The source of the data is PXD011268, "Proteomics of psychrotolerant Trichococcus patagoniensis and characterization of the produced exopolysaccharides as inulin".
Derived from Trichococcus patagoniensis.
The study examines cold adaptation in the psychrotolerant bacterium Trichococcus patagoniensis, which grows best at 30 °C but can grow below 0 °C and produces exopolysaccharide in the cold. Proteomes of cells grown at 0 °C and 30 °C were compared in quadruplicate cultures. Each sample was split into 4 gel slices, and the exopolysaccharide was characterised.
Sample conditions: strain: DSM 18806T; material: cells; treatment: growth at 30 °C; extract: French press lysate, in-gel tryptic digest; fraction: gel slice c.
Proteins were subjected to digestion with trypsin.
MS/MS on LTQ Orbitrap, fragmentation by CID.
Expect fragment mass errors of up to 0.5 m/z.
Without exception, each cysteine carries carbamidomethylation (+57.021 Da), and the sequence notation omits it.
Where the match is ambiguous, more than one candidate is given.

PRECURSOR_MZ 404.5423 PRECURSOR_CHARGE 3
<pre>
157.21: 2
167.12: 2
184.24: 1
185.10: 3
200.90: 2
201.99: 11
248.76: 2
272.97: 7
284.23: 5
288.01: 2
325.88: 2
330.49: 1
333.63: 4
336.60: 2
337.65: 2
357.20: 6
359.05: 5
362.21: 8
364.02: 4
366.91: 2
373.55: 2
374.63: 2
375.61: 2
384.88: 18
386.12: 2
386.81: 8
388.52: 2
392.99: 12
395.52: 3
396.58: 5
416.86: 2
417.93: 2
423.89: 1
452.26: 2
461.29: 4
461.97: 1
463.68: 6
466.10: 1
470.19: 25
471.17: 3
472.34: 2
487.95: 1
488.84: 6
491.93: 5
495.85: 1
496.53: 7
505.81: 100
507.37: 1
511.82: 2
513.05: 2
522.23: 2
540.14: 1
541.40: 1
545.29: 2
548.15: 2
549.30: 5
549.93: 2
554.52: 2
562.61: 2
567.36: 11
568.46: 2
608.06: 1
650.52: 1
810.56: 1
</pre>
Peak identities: 359.05 (y3 +AIR); 567.36 (y5 +AH); 284.23 (y5^2); 333.63 (y6^2 +V); 362.21 (y7^2 +G); 470.19 (y9^2 +ES); 505.81 (y10^2 +A); 562.61 (y11^2 +N); 201.99 (b2 +SN); 272.97 (b3 +A); 549.30 (y5-H2O); 384.88 (b4-NH3); 568.46 (y5 13C)
Leading candidate: SNAESGVAHAIR (prob. 99%)
PTMs: none; Formula: C49H82N18O18; Monoisotopic mass: 1210.6054 Da; Intensity explained: 60%; Species: Trichococcus patagoniensis; Observed mass: 1210.605 Da; Order not fixed by the main ion series: E4-S5, A8-H9, A10-R12